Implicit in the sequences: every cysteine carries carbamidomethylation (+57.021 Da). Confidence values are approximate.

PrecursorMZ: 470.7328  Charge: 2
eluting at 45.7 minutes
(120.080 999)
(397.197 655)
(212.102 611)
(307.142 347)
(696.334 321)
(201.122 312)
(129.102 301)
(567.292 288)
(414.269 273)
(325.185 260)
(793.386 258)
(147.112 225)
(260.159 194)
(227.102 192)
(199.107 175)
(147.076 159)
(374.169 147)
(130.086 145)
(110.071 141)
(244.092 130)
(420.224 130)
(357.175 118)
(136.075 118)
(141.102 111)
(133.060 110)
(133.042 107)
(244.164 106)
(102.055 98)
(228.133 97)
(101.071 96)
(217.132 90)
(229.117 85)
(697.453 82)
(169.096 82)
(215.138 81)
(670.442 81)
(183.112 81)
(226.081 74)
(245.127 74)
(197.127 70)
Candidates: {"FPEFLCK": "99%"}
Modifications: only the fixed ones
Chemical formula: C45H65N9O11S
Calculated monoisotopic mass: 939.4524 Da
Precursor error: -1.5 ppm
Matched intensity: 57%
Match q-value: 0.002
Observed mass: 939.451 Da
Specificity: one end was not made by the enzyme
Residues whose order the peaks leave open: none
Peaks accounted for:
mz,ion
102.055,immonium E
120.080,immonium F
129.102,y1-H2O
130.086,y1-NH3
133.042,immonium C(cam)
147.112,y1
199.107,int PE-CO
217.132,a2
227.102,int PE
245.127,b2
307.142,y2
374.169,b3
397.197,y6(2+)
420.224,y3
567.292,y4
696.334,y5
793.386,y6

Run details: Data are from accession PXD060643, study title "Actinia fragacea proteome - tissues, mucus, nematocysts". The sample comes from Actinia fragacea. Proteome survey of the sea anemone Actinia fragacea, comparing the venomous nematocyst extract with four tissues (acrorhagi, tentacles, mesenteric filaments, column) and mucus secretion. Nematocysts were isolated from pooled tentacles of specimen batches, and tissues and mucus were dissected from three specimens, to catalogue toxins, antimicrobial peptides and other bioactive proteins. Recorded for this sample: extract: SDT buffer protein extract, trypsin digest. The digestion used trypsin. The mass spectrometer used was Q Exactive HF, with HCD as the fragmentation method.